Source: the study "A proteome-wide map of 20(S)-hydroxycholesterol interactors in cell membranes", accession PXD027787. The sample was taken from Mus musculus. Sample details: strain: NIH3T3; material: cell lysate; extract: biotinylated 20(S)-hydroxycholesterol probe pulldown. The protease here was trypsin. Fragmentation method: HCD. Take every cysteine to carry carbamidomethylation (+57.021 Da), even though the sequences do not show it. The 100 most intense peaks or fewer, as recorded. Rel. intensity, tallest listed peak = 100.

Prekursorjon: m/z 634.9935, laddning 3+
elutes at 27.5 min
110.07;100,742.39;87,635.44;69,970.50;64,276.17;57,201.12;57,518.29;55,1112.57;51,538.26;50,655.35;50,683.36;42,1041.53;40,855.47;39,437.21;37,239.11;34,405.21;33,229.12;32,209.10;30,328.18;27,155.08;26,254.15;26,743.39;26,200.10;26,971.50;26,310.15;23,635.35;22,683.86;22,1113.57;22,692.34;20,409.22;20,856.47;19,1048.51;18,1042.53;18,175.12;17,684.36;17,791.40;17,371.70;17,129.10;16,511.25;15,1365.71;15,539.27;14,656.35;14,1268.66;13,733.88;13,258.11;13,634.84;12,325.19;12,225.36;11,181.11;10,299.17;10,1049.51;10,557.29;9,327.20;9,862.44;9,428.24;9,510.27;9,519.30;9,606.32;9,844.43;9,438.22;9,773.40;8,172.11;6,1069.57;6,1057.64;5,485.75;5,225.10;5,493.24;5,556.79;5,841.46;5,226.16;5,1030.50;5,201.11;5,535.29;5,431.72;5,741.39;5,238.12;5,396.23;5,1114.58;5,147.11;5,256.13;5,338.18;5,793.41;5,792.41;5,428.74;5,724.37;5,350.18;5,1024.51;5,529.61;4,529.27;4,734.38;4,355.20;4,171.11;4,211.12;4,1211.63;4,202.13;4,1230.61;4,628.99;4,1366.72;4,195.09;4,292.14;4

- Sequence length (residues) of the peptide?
  A total of 18 residues.

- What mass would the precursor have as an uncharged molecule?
  From (m/z − 1.00728) × 3 we get 1901.959 Da.

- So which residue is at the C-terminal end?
  Arginine (R)

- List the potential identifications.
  {"DIAHTPGVAADLSHIETR": 0.99}

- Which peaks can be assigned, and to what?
  y1 (175.12), y2 (276.17), y3 (405.21), y4 (518.29), y5 (655.35), y5++ (328.18), y6 (742.39), y6++ (371.70), y7 (855.47), y7++ (428.24), y8 (970.50), y8++ (485.75), y9 (1041.53), y10 (1112.57), y10++ (556.79), y11 (1211.63), y11++ (606.32), y12 (1268.66), y13 (1365.71), y13++ (683.36), y14++ (733.88), b2 (229.12), b4 (437.21), b5 (538.26), b7 (692.34), b8 (791.40), b9 (862.44), b9++ (431.72), b11 (1048.51), y6-H2O (724.37), y9-NH3 (1024.51), y15-H2O++ (793.41), b8-H2O (773.40), b9-H2O (844.43), b11-H2O (1030.50), b13-H2O (1230.61), a2 (201.12), a4 (409.22), a5 (510.27), precursor-H2O+++ (628.99), int. PG (155.08), int. VA (171.11), int. AH-CO (181.11), int. AH (209.10), int. HT-CO (211.12), int. SH (225.10), int. TPG-H2O (238.12), int. HT (239.11), int. PGV (254.15), int. TPG (256.13), int. AAD (258.11), int. AHT-H2O (292.14), int. GVAA (299.17), int. AHT (310.15), int. PGVA (325.19), int. LSH (338.18), int. TPGV (355.20), int. PGVAA (396.23), int. PGVAAD (511.25), H immonium (110.07), a2 13C (202.13), y7++ 13C (428.74), b4 13C (438.22), y4 13C (519.30), b5 13C (539.27), y5 13C (656.35), y13++ 13C (683.86), y13++ 13C2 (684.36), y14++ 13C (734.38), y6 13C (743.39), b8 13C (792.41), y7 13C (856.47), y8 13C (971.50), y9 13C (1042.53), b11 13C (1049.51), y10 13C (1113.57), y10 13C2 (1114.58), y13 13C (1366.72)

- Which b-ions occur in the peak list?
  b2, b4, b5, b7, b8, b9 and b11.

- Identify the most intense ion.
  The identity of the m/z 110.07 peak is H immonium: the immonium ion of histidine.

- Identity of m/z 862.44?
  mz=862.44; ion=b9; description=the first 9 residues (DIAHTPGVA), charge 1+